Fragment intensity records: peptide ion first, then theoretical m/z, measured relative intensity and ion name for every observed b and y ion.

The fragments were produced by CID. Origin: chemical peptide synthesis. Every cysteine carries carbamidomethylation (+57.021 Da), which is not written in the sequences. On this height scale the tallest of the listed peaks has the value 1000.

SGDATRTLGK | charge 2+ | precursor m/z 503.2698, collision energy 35
(145.061;20) b2+
(147.113;40) y1+
(204.134;240) y2+
(260.088;260) b3+
(287.687;30) y5++
(294.640;20) b6++
(317.218;90) y3+
(331.125;70) b4+
(338.211;40) y6++
(345.164;40) b7++
(373.730;1000) y7++
(401.706;50) b8++
(418.266;190) y4+
(430.217;70) b9++
(431.243;410) y8++
(432.173;150) b5+
(459.754;310) y9++
(574.367;210) y5+
(588.274;150) b6+
(675.415;360) y6+
(689.321;140) b7+
(746.452;240) y7+
(802.405;570) b8+
(859.427;460) b9+
(861.479;100) y8+
(918.500;20) y9+

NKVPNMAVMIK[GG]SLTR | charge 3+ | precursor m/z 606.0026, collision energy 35
(175.119;50) y1+
(238.645;30) y4++
(243.145;170) b2+
(276.167;180) y2+
(277.158;30) b5++
(342.214;220) b3+
(359.714;70) y5++
(378.197;80) b7++
(389.251;370) y3+
(416.256;140) y6++
(427.731;210) b8++
(439.266;30) b4+
(476.283;430) y4+
(481.776;420) y7++
(493.252;140) b9++
(531.310;230) y8++
(549.794;310) b10++
(553.309;100) b5+
(566.829;150) y9++
(632.349;60) y10++
(670.862;150) b11++
(684.350;80) b6+
(689.371;50) y11++
(714.379;150) b12++
(718.421;450) y5+
(737.897;1000) y12++
(755.387;210) b7+
(770.921;100) b13++
(787.431;820) y13++
(821.444;140) b14++
(831.505;240) y6+
(851.479;70) y14++
(854.455;240) b8+
(962.545;180) y7+
(985.496;170) b9+
(1061.614;60) y8+
(1098.580;80) b10+
(1132.651;10) y9+

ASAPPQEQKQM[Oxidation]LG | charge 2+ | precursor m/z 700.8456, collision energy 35
(537.766;20) y9++
(552.278;20) b6+
(586.292;1000) y10++
(592.312;30) y5+
(606.788;80) b11++
(621.811;170) y11++
(663.330;110) b12++
(665.327;30) y12++
(681.320;30) b7+
(720.371;20) y6+
(809.379;30) b8+
(849.413;20) y7+
(937.474;10) b9+
(1065.532;20) b10+
(1074.525;30) y9+
(1171.578;20) y10+

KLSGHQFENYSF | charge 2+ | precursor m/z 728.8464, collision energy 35
(253.118;30) y2+
(386.240;20) b4+
(416.182;20) y3+
(464.238;30) b8++
(521.259;60) b9++
(523.299;90) b5+
(530.225;30) y4+
(536.230;20) y8++
(564.741;60) y9++
(602.791;600) b10++
(608.257;20) y10++
(646.307;1000) b11++
(651.357;100) b6+
(659.267;30) y5+
(664.799;50) y11++
(798.426;80) b7+
(806.336;40) y6+
(927.468;160) b8+
(934.394;40) y7+
(1041.511;100) b9+
(1071.453;20) y8+
(1128.474;30) y9+
(1204.575;70) b10+
(1215.506;40) y10+
(1291.607;10) b11+
(1328.591;30) y11+

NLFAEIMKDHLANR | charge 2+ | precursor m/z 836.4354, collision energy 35
(289.162;20) y2+
(360.199;100) y3+
(375.203;170) b3+
(427.236;40) y7++
(446.240;50) b4+
(473.283;110) y4+
(474.255;20) b8++
(492.756;20) y8++
(531.768;10) b9++
(549.298;40) y9++
(575.282;150) b5+
(600.298;20) b10++
(610.342;1000) y5+
(613.819;40) y10++
(649.338;110) y11++
(688.366;180) b6+
(722.872;530) y12++
(725.369;550) y6+
(779.414;80) y13++
(819.407;220) b7+
(853.464;360) y7+
(947.502;20) b8+
(984.504;670) y8+
(1062.529;460) b9+
(1097.588;370) y9+
(1199.588;80) b10+
(1226.631;230) y10+
(1297.668;260) y11+
(1312.672;100) b11+
(1383.709;50) b12+
(1444.737;90) y12+
(1497.752;50) b13+

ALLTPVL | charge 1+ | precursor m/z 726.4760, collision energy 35
(231.170;20) y2+
(298.213;50) b3+
(328.223;1000) y3+
(399.260;260) b4+
(429.271;230) y4+
(496.313;30) b5+
(542.355;110) y5+
(595.381;420) b6+

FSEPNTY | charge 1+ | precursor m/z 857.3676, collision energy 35
(397.172;10) y3+
(494.225;1000) y4+
(575.246;50) b5+
(623.267;110) y5+
(676.294;310) b6+

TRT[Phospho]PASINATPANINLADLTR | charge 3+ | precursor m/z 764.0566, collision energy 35
(252.642;10) y4++
(258.156;20) b2+
(268.615;20) b4++
(276.167;30) y2+
(344.703;10) y6++
(389.251;90) y3+
(401.725;20) y7++
(404.192;10) b7++
(439.170;80) b3+
(458.267;30) y8++
(461.213;40) b8++
(496.732;140) b9++
(504.278;180) y4+
(515.288;80) y9++
(536.223;70) b4+
(547.255;340) b10++
(550.807;30) y10++
(575.315;240) y5+
(595.782;50) b11++
(599.333;1000) y11++
(607.260;70) b5+
(631.300;100) b12++
(649.857;230) y12++
(685.375;60) y13++
(688.399;260) y6+
(694.292;100) b6+
(742.397;210) y14++
(744.864;470) b14++
(798.939;40) y15++
(801.885;90) b15++
(802.442;420) y7+
(807.376;80) b7+
(842.455;50) y16++
(858.427;140) b16++
(877.973;60) y17++
(893.946;110) b17++
(915.526;130) y8+
(921.419;70) b8+
(926.500;40) y18++
(951.459;100) b18++
(992.456;110) b9+
(1008.002;70) b19++
(1017.007;60) y19++
(1029.569;150) y9+
(1058.525;80) b20++
(1093.504;250) b10+
(1095.057;130) y20++
(1100.606;80) y10+
(1197.659;650) y11+
(1298.706;30) y12+
(1369.743;10) y13+

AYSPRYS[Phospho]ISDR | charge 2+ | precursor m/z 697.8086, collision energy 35
(235.108;50) b2+
(288.150;10) b5++
(290.146;100) y2+
(322.140;90) b3+
(329.134;20) y5++
(369.682;10) b6++
(377.178;410) y3+
(410.665;10) y6++
(419.193;40) b4+
(453.181;90) b7++
(488.716;720) y7++
(490.262;740) y4+
(509.723;200) b8++
(537.242;800) y8++
(553.239;50) b9++
(575.294;1000) b5+
(580.758;850) y9++
(610.753;100) b10++
(657.260;320) y5+
(662.290;240) y10++
(738.357;300) b6+
(820.324;90) y6+
(905.355;130) b7+
(976.425;50) y7+
(1018.439;110) b8+
(1073.478;100) y8+
(1105.471;50) b9+
(1160.510;80) y9+
(1220.498;390) b10+

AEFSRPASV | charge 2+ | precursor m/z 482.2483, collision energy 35
(201.087;370) b2+
(205.118;60) y2+
(348.155;90) b3+
(373.208;440) y4+
(380.193;10) b7++
(382.208;190) y7++
(423.709;490) b8++
(435.187;40) b4+
(446.730;30) y8++
(529.309;100) y5+
(591.289;460) b5+
(616.341;290) y6+
(759.378;100) b7+
(763.410;1000) y7+
(846.410;100) b8+

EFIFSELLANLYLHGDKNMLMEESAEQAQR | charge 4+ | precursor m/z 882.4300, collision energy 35
(277.118;60) b2+
(303.178;120) y2+
(316.162;20) y5++
(351.680;10) y6++
(374.215;190) y3+
(390.202;70) b3+
(395.196;20) y7++
(459.717;30) y8++
(502.273;350) y4+
(524.239;30) y9++
(537.271;20) b4+
(589.759;30) y10++
(593.938;10) y15+++
(612.945;80) y16+++
(624.303;40) b5+
(631.316;810) y5+
(646.301;20) y11++
(658.632;20) y17+++
(696.326;30) y18+++
(702.353;440) y6+
(711.821;10) y12++
(746.042;30) b19+++
(750.681;80) y19+++
(753.345;50) b6+
(768.843;70) y13++
(788.375;50) y20+++
(789.385;530) y7+
(826.390;130) y21+++
(827.417;110) b21+++
(832.890;40) y14++
(845.946;100) b14++
(850.069;360) y22+++
(866.429;90) b7+
(870.431;130) b22+++
(874.456;10) b15++
(887.763;20) y23+++
(913.445;210) b23+++
(918.428;210) y8+
(925.458;250) y24+++
(931.970;60) b16++
(942.456;130) b24+++
(966.135;60) b25+++
(968.472;120) y25+++
(979.513;90) b8+
(987.444;50) y17++
(996.017;40) b17++
(997.483;680) y26+++
(1009.149;80) b26+++
(1043.986;150) y18++
(1046.506;1000) y27+++
(1047.470;380) y9+
(1050.551;100) b9+
(1051.835;120) b27+++
(1053.039;140) b18++
(1075.514;850) b28+++
(1084.201;510) y28+++
(1118.559;500) b19++
(1125.518;20) y19++
(1164.594;50) b10+
(1175.101;450) b20++
(1178.511;80) y10+
(1182.060;10) y20++
(1239.081;20) y21++
(1240.621;420) b21++
(1274.600;20) y22++
(1277.678;40) b11+
(1291.595;20) y11+
(1305.143;100) b22++
(1331.142;20) y23++
(1369.664;200) b23++
(1387.684;10) y24++
(1413.180;80) b24++
(1422.635;20) y12+
(1440.741;100) b12+
(1448.698;90) b25++
(1452.205;10) y25++
(1513.220;50) b26++
(1536.678;10) y13+